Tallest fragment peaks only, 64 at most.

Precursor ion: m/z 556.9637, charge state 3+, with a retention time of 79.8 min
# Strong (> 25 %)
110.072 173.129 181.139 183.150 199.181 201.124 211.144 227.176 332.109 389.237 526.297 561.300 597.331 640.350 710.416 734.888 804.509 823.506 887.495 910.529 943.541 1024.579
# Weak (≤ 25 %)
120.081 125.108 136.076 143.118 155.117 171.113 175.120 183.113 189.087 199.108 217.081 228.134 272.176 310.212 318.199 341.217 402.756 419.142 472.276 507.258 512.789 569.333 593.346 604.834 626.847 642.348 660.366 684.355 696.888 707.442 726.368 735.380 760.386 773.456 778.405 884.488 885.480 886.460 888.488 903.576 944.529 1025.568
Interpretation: LSTDDLNSLIAHAHR[+6.0201] (0.99)
Mods: a heavy SILAC label on R15
Formula: C64[13C]6H115N23O24
Calculated monoisotopic mass: 1667.8687 Da
Intensity explained: 39%
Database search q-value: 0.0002
Protein: MICOS complex subunit MIC60 (IMMT, Q16891)
Taxon: Homo sapiens
What each peak is: 110.072 = imm H, 173.129 = a2+, 181.139 = y1+, 183.113 = b2-H2O+, 201.124 = b2+, 318.199 = y2+, 332.109 = int TDD, 389.237 = y3+, 419.142 = int STDD, 512.789 = y9++, 526.297 = y4+, 569.333 = y10++, 597.331 = y5+, 626.847 = y11++, 684.355 = y12++, 710.416 = y6+, 726.368 = y13-NH3++, 734.888 = y13++, 778.405 = y14++, 823.506 = y7+, 910.529 = y8+, 1024.579 = y9+

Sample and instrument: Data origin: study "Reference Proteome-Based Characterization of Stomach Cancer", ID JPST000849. Sample source (organism): Homo sapiens. Experimental condition: strain: SNU-1; material: cells; health: stomach cancer; fraction: fraction 7. Proteins were cut into peptides with trypsin. The fragmentation method was HCD, and the measurements were made on Q Exactive.